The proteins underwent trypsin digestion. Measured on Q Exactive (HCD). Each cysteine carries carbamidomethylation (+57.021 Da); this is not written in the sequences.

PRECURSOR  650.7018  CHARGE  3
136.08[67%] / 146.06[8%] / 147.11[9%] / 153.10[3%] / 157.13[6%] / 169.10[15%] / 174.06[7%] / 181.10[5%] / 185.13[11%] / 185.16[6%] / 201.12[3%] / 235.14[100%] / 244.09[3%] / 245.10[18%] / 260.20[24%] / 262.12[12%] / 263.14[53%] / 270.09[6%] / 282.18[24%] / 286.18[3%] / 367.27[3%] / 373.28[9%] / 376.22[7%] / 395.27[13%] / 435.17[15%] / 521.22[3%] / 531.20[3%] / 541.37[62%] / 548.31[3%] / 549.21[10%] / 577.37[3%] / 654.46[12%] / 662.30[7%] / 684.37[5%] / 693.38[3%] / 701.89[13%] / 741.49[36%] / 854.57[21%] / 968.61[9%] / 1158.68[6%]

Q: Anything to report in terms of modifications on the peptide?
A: Yes, it is modified: oxidation on M7 and oxidation to kynurenine on W8.

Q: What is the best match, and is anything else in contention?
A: {"YVIATPM[Oxidation]W[Trp->Kynurenin]NLSIPAILK": "90%"}

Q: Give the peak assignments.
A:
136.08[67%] [Y immonium] / 146.06[8%] [unknown] / 147.11[9%] [y1] / 153.10[3%] [unknown] / 157.13[6%] [int IA-28] / 169.10[15%] [int PA] / 174.06[7%] [unknown] / 181.10[5%] [unknown] / 185.13[11%] [int IA] / 185.16[6%] [unknown] / 201.12[3%] [int LS] / 235.14[100%] [a2] / 244.09[3%] [unknown] / 245.10[18%] [int PM[Oxidation]] / 260.20[24%] [y2] / 262.12[12%] [unknown] / 263.14[53%] [b2] / 270.09[6%] [unknown] / 282.18[24%] [int IPA] / 286.18[3%] [int IAT] / 367.27[3%] [unknown] / 373.28[9%] [y3] / 376.22[7%] [b3] / 395.27[13%] [int IPAI] / 435.17[15%] [int PM[Oxidation]W[Trp->Kynurenin]] / 521.22[3%] [unknown] / 531.20[3%] [unknown] / 541.37[62%] [y5] / 548.31[3%] [b5] / 549.21[10%] [int PM[Oxidation]W[Trp->Kynurenin]N] / 577.37[3%] [unknown] / 654.46[12%] [y6] / 662.30[7%] [int PM[Oxidation]W[Trp->Kynurenin]NL] / 684.37[5%] [unknown] / 693.38[3%] [y12-17^2] / 701.89[13%] [y12^2] / 741.49[36%] [y7] / 854.57[21%] [y8] / 968.61[9%] [y9] / 1158.68[6%] [y10]

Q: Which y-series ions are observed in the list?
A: y1, y2, y3, y5, y6, y7, y8, y9, y10 and y12.

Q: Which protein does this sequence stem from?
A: FMN-dependent NADH:quinone oxidoreductase (azoR, B5Y659, Coprothermobacter proteolyticus), residues 86 to 102.

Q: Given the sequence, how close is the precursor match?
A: The theoretical m/z is 650.6971, which gives an error of +7.2 ppm.